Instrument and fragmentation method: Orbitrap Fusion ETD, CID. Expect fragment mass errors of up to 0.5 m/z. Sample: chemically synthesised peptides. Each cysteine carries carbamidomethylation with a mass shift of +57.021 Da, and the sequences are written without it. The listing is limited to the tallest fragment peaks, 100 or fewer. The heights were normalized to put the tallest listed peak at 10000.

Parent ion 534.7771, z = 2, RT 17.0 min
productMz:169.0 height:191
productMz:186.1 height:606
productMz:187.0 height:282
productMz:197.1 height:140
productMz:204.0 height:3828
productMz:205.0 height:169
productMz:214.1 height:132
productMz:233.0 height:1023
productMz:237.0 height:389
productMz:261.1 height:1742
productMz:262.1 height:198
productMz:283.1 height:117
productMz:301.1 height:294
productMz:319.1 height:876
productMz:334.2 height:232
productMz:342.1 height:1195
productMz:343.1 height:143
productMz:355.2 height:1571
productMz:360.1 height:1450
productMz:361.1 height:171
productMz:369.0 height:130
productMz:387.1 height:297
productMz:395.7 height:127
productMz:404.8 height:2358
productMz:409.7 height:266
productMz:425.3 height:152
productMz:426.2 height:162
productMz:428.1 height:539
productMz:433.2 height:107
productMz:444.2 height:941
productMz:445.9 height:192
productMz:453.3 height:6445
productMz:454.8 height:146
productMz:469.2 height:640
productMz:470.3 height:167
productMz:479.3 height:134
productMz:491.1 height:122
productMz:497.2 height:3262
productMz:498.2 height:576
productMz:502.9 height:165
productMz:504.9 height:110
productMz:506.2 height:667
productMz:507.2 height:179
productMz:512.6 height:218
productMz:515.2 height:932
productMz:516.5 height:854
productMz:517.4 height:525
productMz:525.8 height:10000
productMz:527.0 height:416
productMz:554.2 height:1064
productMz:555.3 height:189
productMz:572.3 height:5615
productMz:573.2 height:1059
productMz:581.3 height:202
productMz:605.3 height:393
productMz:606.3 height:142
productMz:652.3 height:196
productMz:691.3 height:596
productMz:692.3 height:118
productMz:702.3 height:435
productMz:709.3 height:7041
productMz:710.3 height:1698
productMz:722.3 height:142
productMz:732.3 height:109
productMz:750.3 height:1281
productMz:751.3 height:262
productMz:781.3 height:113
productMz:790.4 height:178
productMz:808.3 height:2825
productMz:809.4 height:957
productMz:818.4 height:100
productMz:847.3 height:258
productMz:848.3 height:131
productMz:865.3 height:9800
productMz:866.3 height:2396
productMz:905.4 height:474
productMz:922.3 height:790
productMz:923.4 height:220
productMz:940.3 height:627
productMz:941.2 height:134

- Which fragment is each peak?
  204.0 = y2 +GK, 319.1 = y3 +D, 515.2 = y5 +PV, 572.3 = y6 +G, 709.3 = y7 +H, 355.2 = y7(2+), 808.3 = y8 +V, 404.8 = y8(2+), 905.4 = y9 +P, 453.3 = y9(2+), 261.1 = b2 +YP, 360.1 = b3 +V, 497.2 = b4 +H, 554.2 = b5 +G, 750.3 = b7 +PV, 865.3 = b8 +D, 922.3 = b9 +G, 186.1 = y2-H2O, 301.1 = y3-H2O, 691.3 = y7-H2O, 444.2 = y9-H2O(2+), 342.1 = b3-H2O, 847.3 = b8-H2O, 233.0 = a2, 469.2 = a4, 525.8 = parent-H2O(2+), 361.1 = b3 iso1, 573.2 = y6 iso1, 710.3 = y7 iso1, 751.3 = b7 iso1, 809.4 = y8 iso1, 848.3 = b8-H2O iso1, 866.3 = b8 iso1, 923.4 = b9 iso1

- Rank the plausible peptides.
  YPVHGPVDGK
Posterior probability: 99%

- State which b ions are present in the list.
  b2, b3, b4, b5, b7, b8 and b9.

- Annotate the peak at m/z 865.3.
  m/z 865.3: b8, the first 8 residues (YPVHGPVD), charge 1+.

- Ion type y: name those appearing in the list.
  y2, y3, y5, y6, y7, y8 and y9.